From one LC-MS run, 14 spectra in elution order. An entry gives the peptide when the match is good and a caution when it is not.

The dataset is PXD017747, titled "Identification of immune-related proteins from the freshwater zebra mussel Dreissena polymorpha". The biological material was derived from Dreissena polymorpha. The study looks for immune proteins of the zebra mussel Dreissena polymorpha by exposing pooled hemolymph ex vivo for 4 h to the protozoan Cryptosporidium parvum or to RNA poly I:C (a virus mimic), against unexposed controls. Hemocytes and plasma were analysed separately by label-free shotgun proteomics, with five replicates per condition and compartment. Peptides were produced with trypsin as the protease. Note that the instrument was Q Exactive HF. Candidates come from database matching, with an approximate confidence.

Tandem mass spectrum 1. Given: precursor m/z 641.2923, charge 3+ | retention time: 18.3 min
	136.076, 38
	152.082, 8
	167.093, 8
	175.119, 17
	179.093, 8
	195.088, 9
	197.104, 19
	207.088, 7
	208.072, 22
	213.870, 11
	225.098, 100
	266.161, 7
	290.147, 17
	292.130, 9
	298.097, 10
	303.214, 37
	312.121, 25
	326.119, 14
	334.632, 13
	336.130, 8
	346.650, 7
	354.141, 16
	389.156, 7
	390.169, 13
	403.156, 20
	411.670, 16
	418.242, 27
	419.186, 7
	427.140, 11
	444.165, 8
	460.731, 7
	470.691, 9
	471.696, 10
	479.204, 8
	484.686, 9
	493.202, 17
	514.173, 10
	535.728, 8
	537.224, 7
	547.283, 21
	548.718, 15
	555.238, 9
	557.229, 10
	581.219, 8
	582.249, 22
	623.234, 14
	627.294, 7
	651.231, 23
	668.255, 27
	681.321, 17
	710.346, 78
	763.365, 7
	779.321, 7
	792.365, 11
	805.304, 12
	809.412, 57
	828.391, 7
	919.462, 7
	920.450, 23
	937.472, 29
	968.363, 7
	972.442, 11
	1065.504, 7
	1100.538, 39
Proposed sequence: SHEC[Carbamidomethyl]HK[Carbamyl]YQVYEDRK, good
Bonds covered: 11 of 13
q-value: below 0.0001
Order taken from the database: S1-H2, R13-K14
Annotated peaks:
* 136.08 = imm Y
* 197.10 = a2
* 207.09 = b2-H2O
* 225.10 = b2
* 292.13 = int(YQ)
* 298.10 = int(C[Carbamidomethyl]H)
* 303.21 = y2
* 326.12 = b5++
* 336.13 = b3-H2O
* 354.14 = b3
* 403.16 = b6-NH3++
* 411.67 = b6++
* 418.24 = y3
* 427.14 = int(HEC[Carbamidomethyl])
* 460.73 = y7-NH3++
* 484.69 = b7-NH3++
* 493.20 = b7++
* 514.17 = b4
* 547.28 = y4
* 548.72 = b8-NH3++
* 557.23 = b8++
* 623.23 = a5
* 651.23 = b5
* 710.35 = y5
* 805.30 = b6-NH3
* 809.41 = y6
* 919.46 = y7-H2O
* 920.45 = y7-NH3
* 937.47 = y7
* 968.36 = b7-NH3
* 1100.54 = y8

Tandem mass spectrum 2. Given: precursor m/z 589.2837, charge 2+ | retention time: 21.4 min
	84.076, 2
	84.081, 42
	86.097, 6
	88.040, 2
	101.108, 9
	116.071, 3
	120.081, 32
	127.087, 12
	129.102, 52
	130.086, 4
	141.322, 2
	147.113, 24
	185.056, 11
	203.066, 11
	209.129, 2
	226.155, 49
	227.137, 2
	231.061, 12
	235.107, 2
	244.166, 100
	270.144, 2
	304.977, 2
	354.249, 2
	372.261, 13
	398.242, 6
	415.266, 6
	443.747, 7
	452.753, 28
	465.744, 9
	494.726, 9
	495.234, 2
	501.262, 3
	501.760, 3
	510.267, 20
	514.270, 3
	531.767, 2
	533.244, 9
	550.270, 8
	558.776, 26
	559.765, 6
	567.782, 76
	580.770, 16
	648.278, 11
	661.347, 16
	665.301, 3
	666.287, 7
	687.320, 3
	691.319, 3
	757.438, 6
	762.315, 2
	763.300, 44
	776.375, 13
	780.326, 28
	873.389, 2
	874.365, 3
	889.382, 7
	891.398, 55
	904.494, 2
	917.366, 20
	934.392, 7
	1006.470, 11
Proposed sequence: DDFNRDK[Carbamyl]PK, tentative / [Carbamyl]-DDFNRDKPK, tentative
The doubt is over which residue is modified.
Annotated peaks (first sequence):
* 84.08 = imm K-NH3
* 88.04 = a1
* 101.11 = imm K
* 120.08 = imm F
* 129.10 = y1-H2O
* 130.09 = y1-NH3
* 147.11 = y1
* 203.07 = a2
* 226.16 = y2-H2O
* 227.14 = y2-NH3
* 231.06 = b2
* 244.17 = y2
* 398.24 = y3-NH3
* 415.27 = y3
* 465.74 = y7-NH3++
* 531.77 = y8++
* 533.24 = int(DFNR)
* 580.77 = p-NH3++
* 648.28 = b5
* 763.30 = b6
* 917.37 = b7-NH3

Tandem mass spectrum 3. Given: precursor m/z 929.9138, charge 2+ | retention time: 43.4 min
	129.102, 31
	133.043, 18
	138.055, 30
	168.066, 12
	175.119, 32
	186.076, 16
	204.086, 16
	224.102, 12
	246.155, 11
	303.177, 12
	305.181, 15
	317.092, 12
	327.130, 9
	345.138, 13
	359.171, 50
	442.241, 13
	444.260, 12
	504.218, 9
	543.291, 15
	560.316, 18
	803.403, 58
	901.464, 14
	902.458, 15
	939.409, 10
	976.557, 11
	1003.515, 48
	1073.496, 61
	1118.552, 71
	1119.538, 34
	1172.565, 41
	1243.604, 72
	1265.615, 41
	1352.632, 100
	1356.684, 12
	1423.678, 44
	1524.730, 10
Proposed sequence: SSC[Carbamidomethyl]TASFDTVNESQVAR, firm
Bonds covered: 11 of 16
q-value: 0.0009
Order taken from the database: S1-C3, N11-E12, S13-V15
Annotated peaks:
* 133.04 = imm C(cam)
* 175.12 = y1
* 246.16 = y2
* 317.09 = b3-H2O
* 327.13 = int(ESQ-H2O)
* 345.14 = int(ESQ)
* 543.29 = y5-NH3
* 560.32 = y5
* 803.40 = y7
* 902.46 = y8
* 1003.52 = y9
* 1118.55 = y10
* 1265.62 = y11
* 1352.63 = y12
* 1423.68 = y13
* 1524.73 = y14

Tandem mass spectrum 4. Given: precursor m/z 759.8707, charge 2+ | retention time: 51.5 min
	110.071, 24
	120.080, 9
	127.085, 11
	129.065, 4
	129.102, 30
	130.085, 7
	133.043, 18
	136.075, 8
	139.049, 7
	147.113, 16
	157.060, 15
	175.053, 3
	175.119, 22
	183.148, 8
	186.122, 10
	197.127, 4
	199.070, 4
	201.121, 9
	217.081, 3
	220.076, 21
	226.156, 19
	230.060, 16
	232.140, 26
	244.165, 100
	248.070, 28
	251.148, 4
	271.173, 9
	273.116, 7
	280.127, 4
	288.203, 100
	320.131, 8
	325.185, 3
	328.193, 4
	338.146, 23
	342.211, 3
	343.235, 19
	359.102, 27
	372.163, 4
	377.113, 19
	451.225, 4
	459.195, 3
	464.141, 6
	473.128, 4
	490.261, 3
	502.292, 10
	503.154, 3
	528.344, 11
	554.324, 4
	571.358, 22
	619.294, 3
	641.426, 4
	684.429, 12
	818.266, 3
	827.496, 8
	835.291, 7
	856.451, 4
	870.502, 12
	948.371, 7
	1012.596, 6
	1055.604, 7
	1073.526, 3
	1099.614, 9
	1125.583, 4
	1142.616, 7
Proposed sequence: C[Carbamidomethyl]SESGQWIGK[Carbamyl]VPK, good
Bonds covered: 9 of 12
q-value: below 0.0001
Order taken from the database: C1-S2, G5-Q6, G9-K10
Annotated peaks:
* 129.10 = y1-H2O
* 130.09 = y1-NH3
* 133.04 = a1
* 147.11 = y1
* 197.13 = int(VP)
* 199.07 = int(SE-H2O)
* 217.08 = int(SE)
* 220.08 = a2
* 226.16 = y2-H2O
* 230.06 = b2-H2O
* 244.17 = y2
* 248.07 = b2
* 342.21 = int(IGK[Carbamyl])
* 343.24 = y3
* 359.10 = b3-H2O
* 377.11 = b3
* 459.20 = int(SGQW)
* 464.14 = b4
* 503.15 = b5-H2O
* 554.32 = y5-NH3
* 571.36 = y5
* 684.43 = y6
* 818.27 = b7-NH3
* 835.29 = b7
* 870.50 = y7
* 948.37 = b8
* 1055.60 = y9
* 1125.58 = y10-NH3
* 1142.62 = y10

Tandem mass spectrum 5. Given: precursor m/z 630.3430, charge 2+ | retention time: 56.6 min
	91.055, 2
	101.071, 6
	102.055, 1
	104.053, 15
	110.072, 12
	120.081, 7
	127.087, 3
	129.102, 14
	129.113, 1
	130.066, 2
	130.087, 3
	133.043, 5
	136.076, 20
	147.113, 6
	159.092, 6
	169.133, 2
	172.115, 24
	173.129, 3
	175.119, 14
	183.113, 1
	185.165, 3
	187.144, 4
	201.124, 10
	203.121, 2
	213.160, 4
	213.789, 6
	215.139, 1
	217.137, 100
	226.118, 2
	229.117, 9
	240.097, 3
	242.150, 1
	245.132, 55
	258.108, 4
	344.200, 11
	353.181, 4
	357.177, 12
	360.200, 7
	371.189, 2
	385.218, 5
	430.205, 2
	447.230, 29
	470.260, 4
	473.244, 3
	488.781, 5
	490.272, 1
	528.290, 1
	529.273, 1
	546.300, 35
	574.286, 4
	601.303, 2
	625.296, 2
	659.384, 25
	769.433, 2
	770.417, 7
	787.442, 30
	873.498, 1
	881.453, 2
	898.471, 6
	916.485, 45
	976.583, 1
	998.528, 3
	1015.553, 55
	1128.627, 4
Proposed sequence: MIVEQIVSGQR, fair
Annotated peaks:
* 101.07 = imm Q
* 102.06 = imm E
* 104.05 = imm M
* 129.11 = imm R
* 175.12 = y1
* 185.17 = int(IV-CO)
* 201.12 = int(VE-CO)
* 213.16 = int(IV)
* 217.14 = a2
* 229.12 = int(VE)
* 240.10 = int(EQ-H2O)
* 242.15 = int(QI)
* 245.13 = b2
* 258.11 = int(EQ)
* 344.20 = b3
* 357.18 = int(VEQ)
* 360.20 = y3
* 385.22 = y7-H2O++
* 430.21 = y4-NH3
* 447.23 = y4
* 470.26 = int(IVEQ)
* 473.24 = b4
* 528.29 = y5-H2O
* 529.27 = y5-NH3
* 546.30 = y5
* 601.30 = b5
* 659.38 = y6
* 769.43 = y7-H2O
* 770.42 = y7-NH3
* 787.44 = y7
* 898.47 = y8-H2O
* 916.49 = y8
* 998.53 = y9-NH3
* 1015.55 = y9
* 1128.63 = y10

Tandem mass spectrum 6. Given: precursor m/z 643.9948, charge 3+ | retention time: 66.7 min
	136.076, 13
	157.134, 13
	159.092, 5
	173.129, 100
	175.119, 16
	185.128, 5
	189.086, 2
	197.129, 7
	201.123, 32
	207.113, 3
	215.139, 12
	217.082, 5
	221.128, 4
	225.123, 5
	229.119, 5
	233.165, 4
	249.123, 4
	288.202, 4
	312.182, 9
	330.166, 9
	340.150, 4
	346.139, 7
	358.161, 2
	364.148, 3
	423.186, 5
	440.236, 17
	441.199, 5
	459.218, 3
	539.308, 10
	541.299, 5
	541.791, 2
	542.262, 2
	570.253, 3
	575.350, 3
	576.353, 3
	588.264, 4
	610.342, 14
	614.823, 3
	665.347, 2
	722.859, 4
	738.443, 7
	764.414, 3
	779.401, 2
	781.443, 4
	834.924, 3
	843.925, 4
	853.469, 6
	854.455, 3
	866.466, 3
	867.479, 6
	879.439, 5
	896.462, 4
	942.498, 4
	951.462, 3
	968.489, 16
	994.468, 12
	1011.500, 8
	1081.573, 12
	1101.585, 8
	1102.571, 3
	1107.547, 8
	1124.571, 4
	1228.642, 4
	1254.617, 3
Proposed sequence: no confident match

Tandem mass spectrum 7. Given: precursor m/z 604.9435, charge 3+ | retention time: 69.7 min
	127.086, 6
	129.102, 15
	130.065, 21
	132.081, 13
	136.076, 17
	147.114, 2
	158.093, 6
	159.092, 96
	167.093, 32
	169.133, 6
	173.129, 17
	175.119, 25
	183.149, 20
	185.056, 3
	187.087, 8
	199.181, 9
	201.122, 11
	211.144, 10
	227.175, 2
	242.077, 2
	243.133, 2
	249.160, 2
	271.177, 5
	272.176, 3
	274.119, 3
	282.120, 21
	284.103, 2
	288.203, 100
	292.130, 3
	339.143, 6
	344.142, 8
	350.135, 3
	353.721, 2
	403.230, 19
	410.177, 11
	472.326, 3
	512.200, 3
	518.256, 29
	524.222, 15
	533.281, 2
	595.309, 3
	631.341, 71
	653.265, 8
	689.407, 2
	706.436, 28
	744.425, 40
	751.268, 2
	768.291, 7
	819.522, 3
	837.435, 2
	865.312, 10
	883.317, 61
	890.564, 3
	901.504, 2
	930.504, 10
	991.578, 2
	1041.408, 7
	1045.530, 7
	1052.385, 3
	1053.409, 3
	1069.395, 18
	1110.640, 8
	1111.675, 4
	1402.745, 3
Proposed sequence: H[Carbamidomethyl]SGANEDDWLIDDLR, fair / [Carbamidomethyl]-HSGANEDDWLIDDLR, speculative
The doubt is over which residue is modified.
Annotated peaks (first sequence):
* 158.09 = y1-NH3
* 159.09 = imm W
* 167.09 = a1
* 175.12 = y1
* 199.18 = int(LI-CO)
* 227.18 = int(LI)
* 271.18 = y2-NH3
* 282.12 = b2
* 288.20 = y2
* 339.14 = b3
* 344.14 = int(IDD)
* 403.23 = y3
* 410.18 = b4
* 518.26 = y4
* 524.22 = b5
* 631.34 = y5
* 653.27 = b6
* 744.43 = y6
* 751.27 = b7-NH3
* 768.29 = b7
* 865.31 = b8-H2O
* 883.32 = b8
* 930.50 = y7
* 1041.41 = a9
* 1045.53 = y8
* 1069.40 = b9

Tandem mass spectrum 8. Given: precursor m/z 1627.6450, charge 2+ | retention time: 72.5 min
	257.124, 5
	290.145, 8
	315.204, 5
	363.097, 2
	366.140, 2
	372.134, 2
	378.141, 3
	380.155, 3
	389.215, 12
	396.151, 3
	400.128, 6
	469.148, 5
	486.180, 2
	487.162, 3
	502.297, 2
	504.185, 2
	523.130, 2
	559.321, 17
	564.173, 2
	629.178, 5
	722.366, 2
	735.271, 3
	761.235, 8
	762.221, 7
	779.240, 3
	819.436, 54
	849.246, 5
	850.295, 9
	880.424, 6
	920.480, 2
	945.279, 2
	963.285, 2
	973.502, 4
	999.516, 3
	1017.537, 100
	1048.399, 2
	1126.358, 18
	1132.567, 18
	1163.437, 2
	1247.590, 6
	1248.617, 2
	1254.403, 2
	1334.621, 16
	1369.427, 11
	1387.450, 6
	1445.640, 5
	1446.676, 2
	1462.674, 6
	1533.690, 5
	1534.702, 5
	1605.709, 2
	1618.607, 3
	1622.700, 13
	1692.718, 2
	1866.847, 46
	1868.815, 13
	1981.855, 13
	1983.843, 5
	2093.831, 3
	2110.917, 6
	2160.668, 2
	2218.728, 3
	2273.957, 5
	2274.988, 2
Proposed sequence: QGAC[Carbamidomethyl]SC[Carbamidomethyl]DSNYEDPFC[Carbamidomethyl]QSDDPTPYGIVDR at M+1, firm
Bonds covered: 19 of 27
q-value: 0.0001
Order taken from the database: Q1-A3, C4-S5, C6-D7, S8-N9, P13-F14, P22-Y23, D27-R28
Annotated peaks:
* 257.12 = b3
* 290.15 = y2
* 363.10 = int(SC[Carbamidomethyl]D)
* 389.22 = y3
* 400.13 = b4-NH3
* 486.18 = b5-H2O
* 487.16 = b5-NH3
* 502.30 = y4
* 504.19 = b5
* 523.13 = int(C[Carbamidomethyl]SC[Carbamidomethyl]D)
* 559.32 = y5
* 735.27 = int(PFC[Carbamidomethyl]QSD)
* 761.24 = b7-H2O
* 762.22 = b7-NH3
* 779.24 = b7
* 819.44 = y7
* 849.25 = b8-NH3
* 920.48 = y8
* 963.29 = b9-NH3
* 999.52 = y9-H2O
* 1017.54 = y9
* 1126.36 = b10-NH3
* 1132.57 = y10
* 1247.59 = y11
* 1254.40 = b11-H2O
* 1334.62 = y12
* 1369.43 = b12-H2O
* 1387.45 = b12
* 1445.64 = y13-NH3
* 1462.67 = y13
* 1618.61 = p-NH3++
* 1622.70 = y14
* 1866.85 = y16
* 1981.86 = y17
* 2110.92 = y18
* 2218.73 = b19-H2O
* 2273.96 = y19

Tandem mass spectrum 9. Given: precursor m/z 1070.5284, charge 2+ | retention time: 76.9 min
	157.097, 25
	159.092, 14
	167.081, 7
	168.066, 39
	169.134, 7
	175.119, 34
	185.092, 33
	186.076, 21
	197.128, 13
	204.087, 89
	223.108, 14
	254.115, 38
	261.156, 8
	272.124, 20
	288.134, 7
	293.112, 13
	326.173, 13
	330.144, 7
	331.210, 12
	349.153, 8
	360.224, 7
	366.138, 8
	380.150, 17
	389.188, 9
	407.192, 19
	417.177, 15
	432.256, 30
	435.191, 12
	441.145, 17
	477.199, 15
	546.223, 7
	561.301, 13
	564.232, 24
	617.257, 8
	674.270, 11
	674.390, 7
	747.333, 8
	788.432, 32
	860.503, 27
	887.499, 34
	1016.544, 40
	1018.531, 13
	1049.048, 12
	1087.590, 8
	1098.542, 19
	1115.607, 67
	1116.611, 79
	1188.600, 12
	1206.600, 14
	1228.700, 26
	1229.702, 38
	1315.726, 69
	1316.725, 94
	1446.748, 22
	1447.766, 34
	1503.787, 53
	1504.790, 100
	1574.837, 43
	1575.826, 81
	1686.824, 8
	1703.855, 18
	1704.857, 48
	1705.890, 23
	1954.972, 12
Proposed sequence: SPSYEAGMSIVEVNLETGVR at M+2, firm
Bonds covered: 17 of 19
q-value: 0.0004
Order taken from the database: S1-P2, G18-V19
Annotated peaks:
* 157.10 = a2
* 167.08 = b2-H2O
* 175.12 = y1
* 185.09 = b2
* 254.12 = b3-H2O
* 272.12 = b3
* 293.11 = int(YE)
* 331.21 = y3
* 389.19 = int(GMSI)
* 407.19 = a4
* 417.18 = b4-H2O
* 432.26 = y4
* 435.19 = b4
* 477.20 = int(PSYE)
* 546.22 = b5-H2O
* 561.30 = y5
* 564.23 = b5
* 617.26 = b6-H2O
* 674.27 = b7-H2O
* 674.39 = y6
* 788.43 = y7
* 887.50 = y8
* 1016.54 = y9
* 1115.61 = y10
* 1116.61 = y10 M+1
* 1228.70 = y11
* 1229.70 = y11 M+1
* 1315.73 = y12
* 1316.73 = y12 M+1
* 1446.75 = y13
* 1503.79 = y14
* 1504.79 = y14 M+1
* 1574.84 = y15
* 1686.82 = y16-NH3
* 1703.86 = y16
* 1704.86 = y16 M+1

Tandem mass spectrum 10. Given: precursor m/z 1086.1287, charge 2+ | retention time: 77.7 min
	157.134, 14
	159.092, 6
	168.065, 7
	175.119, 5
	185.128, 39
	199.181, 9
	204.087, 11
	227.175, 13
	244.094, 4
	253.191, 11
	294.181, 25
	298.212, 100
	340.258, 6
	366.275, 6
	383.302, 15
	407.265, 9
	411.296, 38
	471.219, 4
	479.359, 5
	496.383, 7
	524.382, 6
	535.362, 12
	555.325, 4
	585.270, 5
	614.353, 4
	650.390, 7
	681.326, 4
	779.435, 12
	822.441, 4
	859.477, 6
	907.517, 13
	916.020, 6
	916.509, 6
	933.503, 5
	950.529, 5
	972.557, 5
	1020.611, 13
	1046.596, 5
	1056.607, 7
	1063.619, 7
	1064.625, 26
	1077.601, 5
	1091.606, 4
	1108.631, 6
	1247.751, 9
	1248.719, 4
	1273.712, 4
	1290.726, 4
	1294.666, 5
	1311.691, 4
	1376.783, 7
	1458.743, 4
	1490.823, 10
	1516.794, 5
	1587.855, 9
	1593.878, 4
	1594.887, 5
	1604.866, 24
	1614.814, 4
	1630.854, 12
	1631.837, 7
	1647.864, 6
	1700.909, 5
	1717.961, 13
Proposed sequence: ALLLLNNENILK[Carbamyl]EDKIFK, good
Bonds covered: 12 of 17
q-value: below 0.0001
Order taken from the database: A1-L2, N6-E8, N9-I10, F17-K18
Annotated peaks:
* 157.13 = a2
* 185.13 = b2
* 199.18 = int(LL-CO)
* 227.18 = int(LL)
* 244.09 = int(NE)
* 294.18 = y2
* 298.21 = b3
* 340.26 = int(LLL)
* 383.30 = a4
* 407.27 = y3
* 411.30 = b4
* 471.22 = int(LNNE)
* 496.38 = a5
* 524.38 = b5
* 535.36 = y4
* 650.39 = y5
* 779.44 = y6
* 933.50 = y7-NH3
* 950.53 = y7
* 1046.60 = y8-NH3
* 1063.62 = y8
* 1077.60 = p-NH3++
* 1091.61 = b10-NH3
* 1108.63 = b10
* 1273.71 = y10-NH3
* 1290.73 = y10
* 1516.79 = y12-NH3
* 1630.85 = y13-NH3
* 1647.86 = y13

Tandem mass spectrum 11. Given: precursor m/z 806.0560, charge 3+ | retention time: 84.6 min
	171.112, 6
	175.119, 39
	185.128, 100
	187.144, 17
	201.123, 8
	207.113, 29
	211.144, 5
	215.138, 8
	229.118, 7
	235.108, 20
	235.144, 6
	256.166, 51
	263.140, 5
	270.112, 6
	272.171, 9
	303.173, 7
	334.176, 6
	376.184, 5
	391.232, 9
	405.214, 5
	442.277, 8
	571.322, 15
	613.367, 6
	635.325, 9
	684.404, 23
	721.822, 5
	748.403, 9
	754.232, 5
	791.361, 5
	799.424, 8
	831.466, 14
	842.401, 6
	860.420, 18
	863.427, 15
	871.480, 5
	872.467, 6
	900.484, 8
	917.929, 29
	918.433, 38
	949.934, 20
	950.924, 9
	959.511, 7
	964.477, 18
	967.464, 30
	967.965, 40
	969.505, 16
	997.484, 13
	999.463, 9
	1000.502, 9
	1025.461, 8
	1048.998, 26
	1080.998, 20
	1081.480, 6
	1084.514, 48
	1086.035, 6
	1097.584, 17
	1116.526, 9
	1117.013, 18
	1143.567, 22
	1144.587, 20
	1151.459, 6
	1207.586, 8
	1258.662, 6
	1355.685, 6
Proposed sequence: ALAYVDTLQPDGWTDIEM[Oxidation]ALR + a sodium ion in place of a proton (+21.982 Da) (site open), good
Annotated peaks:
* 175.12 = y1
* 185.13 = b2
* 256.17 = b3
* 334.18 = int(AYV)
* 442.28 = y4-CH4SO
* 571.32 = y5-CH4SO
* 635.33 = y5
* 684.40 = y6-CH4SO
* 748.40 = y6
* 863.43 = y7
* 900.48 = y8-CH4SO
* 917.93 = y16-CH4SO++
* 918.43 = y16-CH4SO++ M+1
* 949.93 = y16++
* 964.48 = y8
* 967.46 = y17-CH4SO++
* 967.97 = y17-CH4SO++ M+1
* 969.51 = a9
* 997.48 = b9
* 999.46 = y17++
* 1049.00 = y18-CH4SO++
* 1081.00 = y18++
* 1084.51 = y19-CH4SO++
* 1116.53 = y19++
* 1207.59 = y10

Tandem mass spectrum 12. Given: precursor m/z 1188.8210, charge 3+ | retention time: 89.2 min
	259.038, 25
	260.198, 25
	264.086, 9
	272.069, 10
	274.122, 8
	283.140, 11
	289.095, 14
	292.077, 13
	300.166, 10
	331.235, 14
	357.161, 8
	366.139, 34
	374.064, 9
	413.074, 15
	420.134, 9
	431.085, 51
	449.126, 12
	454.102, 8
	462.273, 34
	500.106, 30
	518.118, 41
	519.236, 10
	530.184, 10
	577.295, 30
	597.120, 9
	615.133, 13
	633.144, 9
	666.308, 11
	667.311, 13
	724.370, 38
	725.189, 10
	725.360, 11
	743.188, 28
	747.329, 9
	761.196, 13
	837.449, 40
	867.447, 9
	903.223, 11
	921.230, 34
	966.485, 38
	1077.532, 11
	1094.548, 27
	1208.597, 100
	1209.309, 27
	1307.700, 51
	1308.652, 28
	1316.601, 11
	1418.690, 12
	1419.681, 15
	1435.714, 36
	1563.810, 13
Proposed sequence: C[Carbamidomethyl]DDGSDQC[Carbamidomethyl]QC[Carbamidomethyl]M[Oxidation]HSQ[Deamidated]C[Carbamidomethyl]IKQVNQELFDMALK at M+2, speculative / C[Carbamidomethyl]DDGSDQC[Carbamidomethyl]Q[Deamidated]C[Carbamidomethyl]M[Oxidation]HSQC[Carbamidomethyl]IKQVNQELFDMALK at M+2, speculative / C[Carbamidomethyl]DDGSDQC[Carbamidomethyl]QC[Carbamidomethyl]M[Oxidation]HSQC[Carbamidomethyl]IKQVNQELFDMALK at M+3, speculative / C[Carbamidomethyl]DDGSDQ[Deamidated]C[Carbamidomethyl]QC[Carbamidomethyl]M[Oxidation]HSQC[Carbamidomethyl]IKQVNQELFDMALK at M+2, speculative
Deamidation and a 13C precursor both add about 1 Da.
Annotated peaks (first sequence):
* 260.20 = y2
* 274.12 = int(C[Carbamidomethyl]I)
* 289.10 = int(QC[Carbamidomethyl])
* 331.24 = y3
* 449.13 = int(C[Carbamidomethyl]QC[Carbamidomethyl])
* 462.27 = y4
* 577.30 = y5
* 724.37 = y6
* 761.20 = b7-NH3
* 837.45 = y7
* 921.23 = b8-NH3
* 966.49 = y8
* 1077.53 = y9-NH3
* 1094.55 = y9
* 1208.60 = y10
* 1209.31 = b10-NH3
* 1418.69 = y12-NH3
* 1435.71 = y12
* 1563.81 = y13

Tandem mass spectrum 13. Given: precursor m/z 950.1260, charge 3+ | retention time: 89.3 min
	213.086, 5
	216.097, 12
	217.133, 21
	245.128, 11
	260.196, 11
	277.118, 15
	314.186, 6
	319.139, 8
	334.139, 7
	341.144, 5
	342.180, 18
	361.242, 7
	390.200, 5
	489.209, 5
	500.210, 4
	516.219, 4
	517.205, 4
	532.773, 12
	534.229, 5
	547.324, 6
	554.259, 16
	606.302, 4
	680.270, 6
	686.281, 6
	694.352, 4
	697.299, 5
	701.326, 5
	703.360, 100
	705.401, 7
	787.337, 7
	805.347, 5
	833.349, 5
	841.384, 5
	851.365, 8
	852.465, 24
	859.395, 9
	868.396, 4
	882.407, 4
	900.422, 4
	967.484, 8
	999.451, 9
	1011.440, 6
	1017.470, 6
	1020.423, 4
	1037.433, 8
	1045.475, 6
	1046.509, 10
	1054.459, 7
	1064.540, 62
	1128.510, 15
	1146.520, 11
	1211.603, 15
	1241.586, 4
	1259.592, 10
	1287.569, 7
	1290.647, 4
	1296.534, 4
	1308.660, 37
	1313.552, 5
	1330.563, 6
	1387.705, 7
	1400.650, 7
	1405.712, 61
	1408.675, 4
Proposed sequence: SQNGFYK[Carbamyl]GEFELPPFPDFGTWTIK, good
Bonds covered: 16 of 23
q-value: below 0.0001
Order taken from the database: S1-Q2, N3-F5, G8-E9, F10-E11, G19-T20, I23-K24
Annotated peaks:
* 213.09 = int(PD)
* 216.10 = b2
* 217.13 = int(PF-CO)
* 245.13 = int(PF)
* 260.20 = y2
* 277.12 = int(EF)
* 319.14 = int(NGF)
* 334.14 = int(GEF)
* 342.18 = int(PPF)
* 361.24 = y3
* 390.20 = int(FEL)
* 516.22 = b5-H2O
* 517.21 = b5-NH3
* 532.77 = y9++
* 534.23 = b5
* 547.32 = y4
* 554.26 = int(PPFPD)
* 606.30 = y10++
* 680.27 = b6-NH3
* 694.35 = y12-H2O++
* 697.30 = b6
* 701.33 = int(PPFPDF)
* 703.36 = y12++
* 705.40 = y6
* 851.37 = b7-NH3
* 852.47 = y7
* 868.40 = b7
* 967.48 = y8
* 1037.43 = b9-NH3
* 1054.46 = b9
* 1064.54 = y9
* 1211.60 = y10
* 1290.65 = y11-H2O
* 1308.66 = y11
* 1313.55 = b11-NH3
* 1330.56 = b11
* 1387.71 = y12-H2O
* 1405.71 = y12

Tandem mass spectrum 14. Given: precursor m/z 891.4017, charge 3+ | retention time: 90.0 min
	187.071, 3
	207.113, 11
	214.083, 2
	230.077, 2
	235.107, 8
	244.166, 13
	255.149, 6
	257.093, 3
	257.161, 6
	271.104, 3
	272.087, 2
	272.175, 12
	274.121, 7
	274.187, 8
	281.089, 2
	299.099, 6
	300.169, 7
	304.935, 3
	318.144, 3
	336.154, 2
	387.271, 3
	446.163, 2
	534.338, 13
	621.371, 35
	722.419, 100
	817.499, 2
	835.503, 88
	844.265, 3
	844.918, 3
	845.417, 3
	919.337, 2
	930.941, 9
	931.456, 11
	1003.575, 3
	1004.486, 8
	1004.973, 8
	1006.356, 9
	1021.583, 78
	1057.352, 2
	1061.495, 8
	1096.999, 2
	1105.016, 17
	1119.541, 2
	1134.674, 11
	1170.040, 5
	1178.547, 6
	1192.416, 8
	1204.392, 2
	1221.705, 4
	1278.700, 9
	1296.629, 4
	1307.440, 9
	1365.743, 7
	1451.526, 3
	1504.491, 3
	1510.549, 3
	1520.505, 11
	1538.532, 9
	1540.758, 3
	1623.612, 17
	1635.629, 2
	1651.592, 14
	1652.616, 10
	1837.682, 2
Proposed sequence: GDGSFSNFGDADDSGSLWLTSFIVR and a sodium ion in place of a proton (+21.982 Da), position not fixed by the fragments, good
Annotated peaks:
* 187.07 = int(DA)
* 207.11 = int(SF-CO)
* 230.08 = b3
* 235.11 = int(SF)
* 257.16 = y2-NH3
* 272.18 = int(LW-CO)
* 274.19 = y2
* 299.10 = b4-H2O
* 300.17 = int(LW)
* 318.14 = int(TSF-H2O)
* 336.15 = int(TSF)
* 387.27 = y3
* 446.16 = b5-H2O
* 534.34 = y4
* 621.37 = y5
* 722.42 = y6
* 817.50 = y7-H2O
* 835.50 = y7
* 844.92 = y15++
* 845.42 = y15++ M+1
* 930.94 = y17++
* 1003.58 = y8-H2O
* 1004.49 = y18++
* 1021.58 = y8
* 1061.50 = y19++
* 1105.02 = y20++
* 1134.67 = y9
* 1170.04 = y21-NH3++
* 1178.55 = y21++
* 1192.42 = b12
* 1221.71 = y10
* 1307.44 = b13
* 1365.74 = y12
* 1520.51 = b16-H2O
* 1538.53 = b16
* 1623.61 = a17
* 1651.59 = b17
* 1837.68 = b18